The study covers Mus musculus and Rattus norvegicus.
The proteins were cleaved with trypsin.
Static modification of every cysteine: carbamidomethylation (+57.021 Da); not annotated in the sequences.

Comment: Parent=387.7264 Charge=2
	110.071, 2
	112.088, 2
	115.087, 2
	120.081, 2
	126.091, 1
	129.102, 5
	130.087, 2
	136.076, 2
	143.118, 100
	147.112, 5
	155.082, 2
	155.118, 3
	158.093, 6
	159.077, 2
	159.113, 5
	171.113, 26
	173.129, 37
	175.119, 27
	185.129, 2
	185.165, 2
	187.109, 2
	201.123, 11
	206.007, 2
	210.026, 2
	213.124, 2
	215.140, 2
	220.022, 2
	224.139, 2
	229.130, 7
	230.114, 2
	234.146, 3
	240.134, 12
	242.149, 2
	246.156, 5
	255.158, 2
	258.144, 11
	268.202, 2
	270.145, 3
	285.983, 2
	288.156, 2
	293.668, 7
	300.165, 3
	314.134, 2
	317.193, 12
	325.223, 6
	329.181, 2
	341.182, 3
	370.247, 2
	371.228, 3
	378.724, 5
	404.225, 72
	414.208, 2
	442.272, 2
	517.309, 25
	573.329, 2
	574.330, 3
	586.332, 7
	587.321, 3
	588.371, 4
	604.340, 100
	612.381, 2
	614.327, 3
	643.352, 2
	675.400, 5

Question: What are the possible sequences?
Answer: GLSLSAAR
Reliability: confident, 99%

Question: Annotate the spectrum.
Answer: 112.088 [imm(R-NH3)], 143.118 [a2+], 158.093 [y1-NH3+], 159.077 [internal SA], 171.113 [b2+], 173.129 [internal LS-CO], 175.119 [y1+], 201.123 [internal LS], 229.130 [y2-NH3+], 230.114 [internal SAA], 240.134 [b3-H2O+], 246.156 [y2+], 258.144 [b3+], 270.145 [internal SLS-H2O], 288.156 [internal SLS], 293.668 [y6-H2O++], 300.165 [y3-NH3+], 317.193 [y3+], 371.228 [b4+], 378.724 [precursor-H2O++], 404.225 [y4+], 517.309 [y5+], 586.332 [y6-H2O+], 604.340 [y6+]

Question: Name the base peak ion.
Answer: The identity of the m/z 143.118 peak is a2+: the first 2 residues (GL), charge 1+, minus CO.

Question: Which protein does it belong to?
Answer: Solute carrier family 12 member 6 (Slc12a6, Q924N4, Mus musculus), residues 732 to 739 (shared; other genes: 7).